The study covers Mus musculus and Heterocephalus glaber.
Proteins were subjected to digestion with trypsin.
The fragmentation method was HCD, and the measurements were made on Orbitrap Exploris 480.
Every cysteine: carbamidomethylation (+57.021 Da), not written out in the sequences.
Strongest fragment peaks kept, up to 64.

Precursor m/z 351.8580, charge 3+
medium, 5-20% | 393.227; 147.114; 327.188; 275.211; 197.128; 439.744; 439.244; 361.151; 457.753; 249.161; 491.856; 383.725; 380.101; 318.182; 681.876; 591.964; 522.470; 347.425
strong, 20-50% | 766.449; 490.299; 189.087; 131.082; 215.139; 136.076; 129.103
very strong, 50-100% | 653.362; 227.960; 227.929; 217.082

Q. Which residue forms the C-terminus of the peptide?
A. Lysine [K].

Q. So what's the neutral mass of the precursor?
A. 1052.552 Da, the result of (m/z minus 1.00728) times 3.

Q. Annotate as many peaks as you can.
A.
y1 +K 147.114
y2 +K 275.211
y4 +SQ 490.299
y5 +Y 653.362
y5++ 327.188
y6 +I 766.449
y6++ 383.725
y1-H2O 129.103
y5-H2O++ 318.182
y7-H2O++ 439.244
a2 131.082
internal SE-CO 189.087
internal SE 217.082
immonium Y 136.076
y7-H2O++ isotope 439.744

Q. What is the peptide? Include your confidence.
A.
* ASEIYSQKK, 0.99

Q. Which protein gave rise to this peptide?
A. Nebulette isoform X2 (Nebl, A0AAX6REK6, Heterocephalus glaber), residues 552 to 560.

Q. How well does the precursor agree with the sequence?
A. The calculated m/z equals 351.8574; accordingly, the error equals +1.8 ppm.

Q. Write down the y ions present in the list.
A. y1, y2, y4, y5 and y6.